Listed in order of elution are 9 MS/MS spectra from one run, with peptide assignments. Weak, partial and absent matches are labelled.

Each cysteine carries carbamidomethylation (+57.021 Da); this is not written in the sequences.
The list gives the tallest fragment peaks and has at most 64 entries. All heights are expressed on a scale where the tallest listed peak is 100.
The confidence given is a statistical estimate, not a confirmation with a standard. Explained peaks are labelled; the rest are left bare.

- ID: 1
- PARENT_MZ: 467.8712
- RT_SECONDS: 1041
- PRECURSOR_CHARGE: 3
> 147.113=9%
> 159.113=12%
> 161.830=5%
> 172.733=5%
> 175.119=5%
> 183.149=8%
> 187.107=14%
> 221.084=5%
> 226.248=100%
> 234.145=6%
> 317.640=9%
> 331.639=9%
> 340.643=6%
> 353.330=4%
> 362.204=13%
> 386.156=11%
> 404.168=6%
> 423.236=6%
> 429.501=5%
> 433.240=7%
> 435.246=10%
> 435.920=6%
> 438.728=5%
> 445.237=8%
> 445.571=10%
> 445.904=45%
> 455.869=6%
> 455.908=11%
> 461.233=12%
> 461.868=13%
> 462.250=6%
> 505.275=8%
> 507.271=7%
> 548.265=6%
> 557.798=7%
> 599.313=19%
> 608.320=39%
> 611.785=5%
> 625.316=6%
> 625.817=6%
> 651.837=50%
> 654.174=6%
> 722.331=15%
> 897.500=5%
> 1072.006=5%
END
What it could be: unassigned
Neutral mass: 1400.592 Da

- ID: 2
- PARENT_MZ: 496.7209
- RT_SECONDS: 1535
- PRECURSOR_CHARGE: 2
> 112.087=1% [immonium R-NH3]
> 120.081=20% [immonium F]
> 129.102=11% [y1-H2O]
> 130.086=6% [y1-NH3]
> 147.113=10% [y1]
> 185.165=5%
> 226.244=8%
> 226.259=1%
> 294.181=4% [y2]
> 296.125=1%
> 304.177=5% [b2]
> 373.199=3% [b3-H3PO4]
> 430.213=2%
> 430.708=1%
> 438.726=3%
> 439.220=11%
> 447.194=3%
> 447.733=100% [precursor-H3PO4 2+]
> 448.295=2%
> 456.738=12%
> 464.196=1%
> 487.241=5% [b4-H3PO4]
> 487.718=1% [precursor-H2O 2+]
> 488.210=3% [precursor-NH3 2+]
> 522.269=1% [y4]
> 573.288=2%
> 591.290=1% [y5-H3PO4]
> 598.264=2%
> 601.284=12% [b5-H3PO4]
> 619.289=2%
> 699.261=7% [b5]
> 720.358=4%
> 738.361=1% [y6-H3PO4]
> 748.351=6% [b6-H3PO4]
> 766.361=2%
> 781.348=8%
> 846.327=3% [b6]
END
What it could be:
1. RFS[+79.9663]NNFK (0.98)
Modified residues: phosphorylation on S3
Share of listed intensity explained: 75%
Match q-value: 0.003
Neutral mass: 991.427 Da

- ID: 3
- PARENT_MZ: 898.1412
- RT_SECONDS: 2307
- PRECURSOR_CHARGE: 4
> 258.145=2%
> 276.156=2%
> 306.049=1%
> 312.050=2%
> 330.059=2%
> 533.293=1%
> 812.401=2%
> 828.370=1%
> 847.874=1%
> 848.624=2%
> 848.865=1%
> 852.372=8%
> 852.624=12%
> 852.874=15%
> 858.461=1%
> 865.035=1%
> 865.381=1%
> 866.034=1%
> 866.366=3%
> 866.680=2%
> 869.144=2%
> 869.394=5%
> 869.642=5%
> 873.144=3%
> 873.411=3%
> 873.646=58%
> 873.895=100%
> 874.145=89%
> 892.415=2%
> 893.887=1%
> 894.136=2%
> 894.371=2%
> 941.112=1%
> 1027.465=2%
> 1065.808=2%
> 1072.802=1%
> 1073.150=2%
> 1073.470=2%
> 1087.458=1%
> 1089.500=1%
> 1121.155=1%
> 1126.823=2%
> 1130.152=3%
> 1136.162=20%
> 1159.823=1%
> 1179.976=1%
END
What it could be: no confident match
Neutral mass: 3588.536 Da

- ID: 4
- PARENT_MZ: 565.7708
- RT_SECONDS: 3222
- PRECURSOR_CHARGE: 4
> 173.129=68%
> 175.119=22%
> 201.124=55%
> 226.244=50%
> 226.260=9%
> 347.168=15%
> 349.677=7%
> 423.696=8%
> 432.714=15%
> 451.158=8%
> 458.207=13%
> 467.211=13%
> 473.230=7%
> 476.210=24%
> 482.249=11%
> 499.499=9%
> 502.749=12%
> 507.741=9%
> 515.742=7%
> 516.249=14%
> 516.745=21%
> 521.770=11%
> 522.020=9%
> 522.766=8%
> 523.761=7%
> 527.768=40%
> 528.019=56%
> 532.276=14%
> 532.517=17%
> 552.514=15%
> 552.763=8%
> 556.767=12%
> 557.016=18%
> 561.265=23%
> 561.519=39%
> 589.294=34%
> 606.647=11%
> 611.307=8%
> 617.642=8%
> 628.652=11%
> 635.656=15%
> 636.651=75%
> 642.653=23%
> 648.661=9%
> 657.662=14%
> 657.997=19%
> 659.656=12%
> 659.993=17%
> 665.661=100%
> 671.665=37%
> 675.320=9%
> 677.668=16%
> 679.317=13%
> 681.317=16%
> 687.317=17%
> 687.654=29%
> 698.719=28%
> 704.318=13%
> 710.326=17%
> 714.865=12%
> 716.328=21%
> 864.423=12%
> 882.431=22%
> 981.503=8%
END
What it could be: unassigned
Neutral mass: 2259.054 Da

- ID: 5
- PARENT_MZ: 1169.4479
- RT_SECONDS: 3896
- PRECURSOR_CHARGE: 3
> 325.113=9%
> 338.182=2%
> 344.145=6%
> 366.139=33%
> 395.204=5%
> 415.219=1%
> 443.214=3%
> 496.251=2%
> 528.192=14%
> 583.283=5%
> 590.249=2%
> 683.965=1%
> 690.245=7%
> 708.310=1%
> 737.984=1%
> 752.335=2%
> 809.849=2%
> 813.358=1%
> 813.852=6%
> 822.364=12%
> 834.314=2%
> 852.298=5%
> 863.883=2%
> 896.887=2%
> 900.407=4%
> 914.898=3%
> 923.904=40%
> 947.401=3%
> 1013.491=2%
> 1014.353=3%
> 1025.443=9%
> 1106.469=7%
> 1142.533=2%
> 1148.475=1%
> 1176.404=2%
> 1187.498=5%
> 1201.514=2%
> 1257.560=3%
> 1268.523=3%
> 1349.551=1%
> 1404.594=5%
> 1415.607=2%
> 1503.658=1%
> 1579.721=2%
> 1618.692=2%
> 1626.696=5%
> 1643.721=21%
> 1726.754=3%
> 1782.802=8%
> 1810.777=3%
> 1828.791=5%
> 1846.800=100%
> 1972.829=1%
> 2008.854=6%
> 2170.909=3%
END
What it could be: no peptide assigned
Neutral mass: 3505.322 Da

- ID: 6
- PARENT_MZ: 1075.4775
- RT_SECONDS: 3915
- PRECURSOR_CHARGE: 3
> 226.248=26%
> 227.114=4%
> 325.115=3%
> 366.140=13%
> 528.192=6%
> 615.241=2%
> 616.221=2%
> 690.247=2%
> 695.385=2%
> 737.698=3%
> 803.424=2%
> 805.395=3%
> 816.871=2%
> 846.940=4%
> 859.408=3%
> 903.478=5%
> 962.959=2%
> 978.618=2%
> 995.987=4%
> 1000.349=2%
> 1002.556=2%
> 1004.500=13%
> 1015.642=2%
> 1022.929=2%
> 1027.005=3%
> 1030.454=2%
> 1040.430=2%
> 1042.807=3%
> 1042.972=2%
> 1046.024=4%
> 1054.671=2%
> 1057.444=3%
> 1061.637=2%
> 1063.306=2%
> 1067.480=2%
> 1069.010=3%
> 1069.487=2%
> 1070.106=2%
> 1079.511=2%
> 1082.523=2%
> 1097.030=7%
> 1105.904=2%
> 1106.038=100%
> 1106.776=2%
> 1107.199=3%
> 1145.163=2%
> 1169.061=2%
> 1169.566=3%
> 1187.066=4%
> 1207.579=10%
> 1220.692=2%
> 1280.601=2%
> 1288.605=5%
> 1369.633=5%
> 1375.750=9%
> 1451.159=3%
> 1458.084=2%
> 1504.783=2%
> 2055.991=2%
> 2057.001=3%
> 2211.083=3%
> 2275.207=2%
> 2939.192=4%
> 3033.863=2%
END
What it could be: not identified
Neutral mass: 3223.411 Da

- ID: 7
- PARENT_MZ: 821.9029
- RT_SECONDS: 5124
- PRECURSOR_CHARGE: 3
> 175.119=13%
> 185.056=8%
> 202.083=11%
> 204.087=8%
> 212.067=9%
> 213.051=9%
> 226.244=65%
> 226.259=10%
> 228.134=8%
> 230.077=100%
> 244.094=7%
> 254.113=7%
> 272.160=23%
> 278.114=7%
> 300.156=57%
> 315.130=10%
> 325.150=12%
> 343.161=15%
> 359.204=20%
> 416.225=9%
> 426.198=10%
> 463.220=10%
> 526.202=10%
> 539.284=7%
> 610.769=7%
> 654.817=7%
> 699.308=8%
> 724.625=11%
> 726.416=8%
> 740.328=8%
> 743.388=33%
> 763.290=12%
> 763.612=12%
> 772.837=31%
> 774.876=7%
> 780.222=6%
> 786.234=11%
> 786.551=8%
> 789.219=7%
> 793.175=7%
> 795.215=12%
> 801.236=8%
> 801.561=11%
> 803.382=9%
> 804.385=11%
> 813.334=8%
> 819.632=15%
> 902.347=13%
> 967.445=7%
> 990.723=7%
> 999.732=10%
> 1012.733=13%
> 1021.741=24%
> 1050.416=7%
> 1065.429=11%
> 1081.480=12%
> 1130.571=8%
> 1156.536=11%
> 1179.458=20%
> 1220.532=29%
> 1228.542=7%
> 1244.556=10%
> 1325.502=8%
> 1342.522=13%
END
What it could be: unidentified
Neutral mass: 2462.687 Da

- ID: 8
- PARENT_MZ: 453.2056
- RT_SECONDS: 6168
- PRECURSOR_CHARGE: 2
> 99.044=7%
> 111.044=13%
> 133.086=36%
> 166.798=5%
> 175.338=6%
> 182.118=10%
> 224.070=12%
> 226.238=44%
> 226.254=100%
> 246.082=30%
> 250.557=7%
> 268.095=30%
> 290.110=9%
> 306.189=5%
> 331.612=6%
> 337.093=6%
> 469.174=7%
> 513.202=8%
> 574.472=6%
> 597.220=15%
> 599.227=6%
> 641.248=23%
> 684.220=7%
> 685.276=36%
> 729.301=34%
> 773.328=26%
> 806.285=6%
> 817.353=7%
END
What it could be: no confident match
Neutral mass: 904.397 Da

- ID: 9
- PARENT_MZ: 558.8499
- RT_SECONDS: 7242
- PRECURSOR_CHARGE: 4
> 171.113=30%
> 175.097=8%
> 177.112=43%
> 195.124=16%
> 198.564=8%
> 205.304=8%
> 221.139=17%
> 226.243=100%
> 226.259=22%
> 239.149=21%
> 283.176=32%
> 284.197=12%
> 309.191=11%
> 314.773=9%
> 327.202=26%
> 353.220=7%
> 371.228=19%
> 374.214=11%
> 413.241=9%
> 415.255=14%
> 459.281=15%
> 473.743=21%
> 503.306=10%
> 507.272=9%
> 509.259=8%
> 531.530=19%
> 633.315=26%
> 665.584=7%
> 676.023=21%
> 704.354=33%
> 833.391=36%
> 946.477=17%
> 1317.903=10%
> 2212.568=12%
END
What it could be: no confident match
Neutral mass: 2231.370 Da
Some peaks fit a peptide that may have been co-isolated: VALEACVQAR/2 at m/z 558.80, with 171.113 b2; 284.197 b3; 374.214 y3; 413.241 b4; 633.315 y5; 704.354 y6; 833.391 y7; 946.477 y8

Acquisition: The specimen is from Arabidopsis thaliana. The sample: strain: Col-0; genotype: wild type; material: shoot; treatment: abscisic acid (ABA); dose: 50 µM; time: 90 min; extract: phosphopeptide enrichment (HAMMOC). Cleaved with trypsin. Note that the data were acquired on Q Exactive with HCD fragmentation.